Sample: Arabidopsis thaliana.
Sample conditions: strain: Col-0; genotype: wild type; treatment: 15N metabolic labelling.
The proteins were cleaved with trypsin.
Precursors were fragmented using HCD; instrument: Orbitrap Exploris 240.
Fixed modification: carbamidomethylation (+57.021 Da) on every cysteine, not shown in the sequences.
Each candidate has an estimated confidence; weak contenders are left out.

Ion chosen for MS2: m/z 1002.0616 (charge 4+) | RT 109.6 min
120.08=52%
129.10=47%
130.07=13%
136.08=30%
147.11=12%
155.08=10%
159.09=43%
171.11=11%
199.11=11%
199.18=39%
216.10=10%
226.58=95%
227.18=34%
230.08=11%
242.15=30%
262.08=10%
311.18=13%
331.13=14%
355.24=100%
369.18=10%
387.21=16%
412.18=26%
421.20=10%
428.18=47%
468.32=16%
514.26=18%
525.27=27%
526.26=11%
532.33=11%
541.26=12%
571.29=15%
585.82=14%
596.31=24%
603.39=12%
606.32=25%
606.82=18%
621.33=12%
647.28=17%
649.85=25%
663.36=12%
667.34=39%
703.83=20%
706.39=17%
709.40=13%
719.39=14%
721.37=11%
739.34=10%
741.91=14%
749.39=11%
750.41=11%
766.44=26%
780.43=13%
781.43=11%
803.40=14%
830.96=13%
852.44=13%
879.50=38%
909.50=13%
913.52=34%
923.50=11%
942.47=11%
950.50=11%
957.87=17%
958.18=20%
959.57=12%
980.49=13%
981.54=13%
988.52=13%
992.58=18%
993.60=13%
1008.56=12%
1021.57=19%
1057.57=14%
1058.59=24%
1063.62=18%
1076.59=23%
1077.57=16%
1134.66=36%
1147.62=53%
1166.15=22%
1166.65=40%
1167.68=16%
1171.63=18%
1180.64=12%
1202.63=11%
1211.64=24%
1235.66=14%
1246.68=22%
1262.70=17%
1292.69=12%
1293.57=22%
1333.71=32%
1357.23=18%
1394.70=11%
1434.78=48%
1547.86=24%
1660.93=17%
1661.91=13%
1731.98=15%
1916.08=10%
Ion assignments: 147.11 (y1), 603.39 (y6), 766.44 (y7), 913.52 (y8), 1076.59 (y9), 1147.62 (y10), 1246.68 (y11), 1333.71 (y12), 1434.78 (y13), 1547.86 (y14), 1660.93 (y15), 830.96 (y15(2+)), 1731.98 (y16), 1916.08 (y18), 1058.59 (y20(2+)), 1166.15 (y22(2+)), 957.87 (y27(3+)), 981.54 (y28(3+)), 227.18 (b2), 355.24 (b3), 468.32 (b4), 879.50 (b8), 992.58 (b9), 1063.62 (b10), 1134.66 (b11), 129.10 (y1-H2O), 199.18 (a2), 242.15 (int AGL), 331.13 (int TND), 412.18 (int PQGE), 428.18 (int PTND), 525.27 (int PQGEL), 541.26 (int PTNDI), 596.31 (int PQGELA), 120.08 (F immonium), 136.08 (Y immonium), 1166.65 (y22(2+) isotope)
Ranked matches:
- IIQLPQGELAAPTNDINTTVALALLTSVAYFYAGLSKK, probability 99%
Formula: C184H298N44O55
Calculated mass: 4004.1874 Da
Mass error: +7.5 ppm
From protein: ATP synthase subunit a, chloroplastic (atpI, P56758)
Protein positions: 121-158
Measured neutral mass: 4004.217 Da
Residues the ladder does not order: P5-E8, P12-I16, N17-T18, T19-V20, A21-L22, A33-K37